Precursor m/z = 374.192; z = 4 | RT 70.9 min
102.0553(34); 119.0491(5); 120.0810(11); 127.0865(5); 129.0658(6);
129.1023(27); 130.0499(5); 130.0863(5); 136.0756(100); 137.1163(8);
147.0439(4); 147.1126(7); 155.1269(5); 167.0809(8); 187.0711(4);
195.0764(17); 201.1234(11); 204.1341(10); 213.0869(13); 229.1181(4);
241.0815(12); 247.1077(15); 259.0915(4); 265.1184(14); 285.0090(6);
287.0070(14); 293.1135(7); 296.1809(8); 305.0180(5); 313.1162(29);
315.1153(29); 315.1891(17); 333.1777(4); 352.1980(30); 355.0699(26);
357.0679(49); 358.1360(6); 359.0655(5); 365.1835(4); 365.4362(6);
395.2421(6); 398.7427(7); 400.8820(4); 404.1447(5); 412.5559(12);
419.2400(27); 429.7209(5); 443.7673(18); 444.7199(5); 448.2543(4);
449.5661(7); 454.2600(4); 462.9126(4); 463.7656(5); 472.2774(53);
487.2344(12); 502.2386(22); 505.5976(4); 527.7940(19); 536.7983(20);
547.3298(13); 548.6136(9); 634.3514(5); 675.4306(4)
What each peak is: [(419.2400, "y3 +PRF"), (547.3298, "y4 +K"), (675.4306, "y5 +K"), (395.2421, "y6 2+ +N"), (443.7673, "y7 2+ +P"), (296.1809, "y7 3+"), (472.2774, "y8 2+ +G"), (315.1891, "y8 3+"), (536.7983, "y9 2+ +E"), (412.5559, "y10 3+ +Y"), (259.0915, "b2 +EE"), (463.7656, "y8-NH3 2+"), (527.7940, "y9-H2O 2+"), (241.0815, "b2-H2O"), (404.1447, "b3-H2O"), (102.0553, "a1"), (187.0711, "int EG"), (265.1184, "int EY-CO"), (293.1135, "int EY"), (120.0810, "Imm-F"), (136.0756, "Imm-Y")]
Best candidate: EEYEGPNKKPRF
ID confidence: 99%
Molecular formula: C67H100N18O21
Share of listed intensity explained: 46%
Organism: Homo sapiens
Precursor neutral mass: 1492.739 Da
Stretches of unproven order: P10-F12

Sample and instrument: The specimen is from Homo sapiens. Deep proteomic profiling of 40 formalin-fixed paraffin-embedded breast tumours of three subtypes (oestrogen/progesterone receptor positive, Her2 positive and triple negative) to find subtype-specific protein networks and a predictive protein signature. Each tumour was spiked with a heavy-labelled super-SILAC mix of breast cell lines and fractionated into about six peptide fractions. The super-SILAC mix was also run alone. Recorded for this sample: material: breast tumour tissue (FFPE) spiked with super-SILAC mix. Fragmentation technique: HCD.